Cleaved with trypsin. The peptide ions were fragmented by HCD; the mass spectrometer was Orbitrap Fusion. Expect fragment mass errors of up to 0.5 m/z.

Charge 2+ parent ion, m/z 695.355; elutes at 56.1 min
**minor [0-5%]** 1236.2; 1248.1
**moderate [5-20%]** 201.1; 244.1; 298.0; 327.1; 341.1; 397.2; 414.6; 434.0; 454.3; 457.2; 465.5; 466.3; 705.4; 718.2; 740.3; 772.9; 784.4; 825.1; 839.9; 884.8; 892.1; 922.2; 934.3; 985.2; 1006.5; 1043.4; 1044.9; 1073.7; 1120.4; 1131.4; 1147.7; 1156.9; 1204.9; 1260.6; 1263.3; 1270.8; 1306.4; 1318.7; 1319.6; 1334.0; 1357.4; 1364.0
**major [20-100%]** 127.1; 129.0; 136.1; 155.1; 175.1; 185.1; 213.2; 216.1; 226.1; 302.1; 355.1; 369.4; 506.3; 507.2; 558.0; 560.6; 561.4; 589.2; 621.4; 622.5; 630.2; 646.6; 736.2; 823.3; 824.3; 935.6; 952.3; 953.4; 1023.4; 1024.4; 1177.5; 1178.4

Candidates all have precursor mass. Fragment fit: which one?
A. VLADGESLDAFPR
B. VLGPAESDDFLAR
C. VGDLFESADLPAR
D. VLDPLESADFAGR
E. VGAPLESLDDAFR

(B)

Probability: 99%
Identified fragments: y1 175.1, a2 185.1, b2 213.2, y3-H2O 341.1, y4 506.3, y10++ 560.6, y11++ 589.2, y5 621.4, y6-H2O 718.2, y6 736.2, y7 823.3, y8-H2O 934.3, y8 952.3, y8 M+1 953.4, y9-NH3 1006.5, y9 1023.4, y9 M+1 1024.4, y10 1120.4, y11 1177.5, y11 M+1 1178.4